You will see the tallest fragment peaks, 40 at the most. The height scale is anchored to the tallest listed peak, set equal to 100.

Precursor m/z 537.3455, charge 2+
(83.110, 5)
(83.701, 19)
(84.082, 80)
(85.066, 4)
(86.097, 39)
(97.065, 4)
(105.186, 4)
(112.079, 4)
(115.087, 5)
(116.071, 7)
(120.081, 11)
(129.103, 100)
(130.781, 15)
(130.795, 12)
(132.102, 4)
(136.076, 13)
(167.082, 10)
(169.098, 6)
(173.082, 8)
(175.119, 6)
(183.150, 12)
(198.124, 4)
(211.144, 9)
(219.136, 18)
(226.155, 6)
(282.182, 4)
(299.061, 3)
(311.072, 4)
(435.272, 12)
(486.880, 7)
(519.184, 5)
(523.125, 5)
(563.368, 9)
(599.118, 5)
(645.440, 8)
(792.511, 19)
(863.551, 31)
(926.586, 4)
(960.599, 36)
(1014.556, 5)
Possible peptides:
#1 LPAFKRKTL (confidence 0.99)
Mods: none
Molecular formula: C51H88N14O11
Theoretical neutral mass: 1072.6757 Da
Explained intensity: 45%
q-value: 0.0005
Measured neutral mass: 1072.676 Da
Order taken from the database: K5-T8
Peak assignments:
(83.110, 5) <?>
(83.701, 19) <?>
(84.082, 80) <K-NH3 immonium>
(85.066, 4) <?>
(86.097, 39) <L/I immonium>
(97.065, 4) <?>
(105.186, 4) <?>
(112.079, 4) <?>
(115.087, 5) <?>
(116.071, 7) <?>
(120.081, 11) <F immonium>
(129.103, 100) <?>
(130.781, 15) <?>
(130.795, 12) <?>
(132.102, 4) <y1>
(136.076, 13) <?>
(167.082, 10) <?>
(169.098, 6) <?>
(173.082, 8) <?>
(175.119, 6) <?>
(183.150, 12) <a2>
(198.124, 4) <?>
(211.144, 9) <b2>
(219.136, 18) <?>
(226.155, 6) <?>
(282.182, 4) <b3>
(299.061, 3) <?>
(311.072, 4) <?>
(435.272, 12) <?>
(486.880, 7) <?>
(519.184, 5) <?>
(523.125, 5) <?>
(563.368, 9) <?>
(599.118, 5) <?>
(645.440, 8) <y5>
(792.511, 19) <y6>
(863.551, 31) <y7>
(926.586, 4) <?>
(960.599, 36) <y8>
(1014.556, 5) <?>

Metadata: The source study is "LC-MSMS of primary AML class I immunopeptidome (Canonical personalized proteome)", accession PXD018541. The origin of the sample is Homo sapiens. Recorded for this sample: material: leukemic blasts; clinical group: acute myeloid leukemia; extract: MHC class I peptides. The peptides were measured without protease digestion. Measurements were performed with Q Exactive HF as the instrument.